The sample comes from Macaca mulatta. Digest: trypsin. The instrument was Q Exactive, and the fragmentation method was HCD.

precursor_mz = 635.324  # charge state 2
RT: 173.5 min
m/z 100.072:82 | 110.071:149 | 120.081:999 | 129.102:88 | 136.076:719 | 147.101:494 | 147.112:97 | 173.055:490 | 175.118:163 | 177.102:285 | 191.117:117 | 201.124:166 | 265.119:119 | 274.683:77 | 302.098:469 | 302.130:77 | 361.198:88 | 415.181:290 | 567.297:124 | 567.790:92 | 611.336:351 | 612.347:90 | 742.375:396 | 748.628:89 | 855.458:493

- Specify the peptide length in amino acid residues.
  A total of 9 residues.

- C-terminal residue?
  Arginine (R)

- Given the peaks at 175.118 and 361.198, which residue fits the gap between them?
  gap=186.080; residue=tryptophan (W); residue mass=186.079

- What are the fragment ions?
  - y1 +R, 175.118
- y2 +W, 361.198
- y4 +HL, 611.336
- y5 +M, 742.375
- y6 +L, 855.458
- b1 +[+43.0058]-E, 173.055
- b2 +E, 302.098
- b3 +I, 415.181
- imm H, 110.071

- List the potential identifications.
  {"[+43.0058]-EEILMHLWR": "very likely, 90%"}

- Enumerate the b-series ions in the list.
  b1, b2 and b3.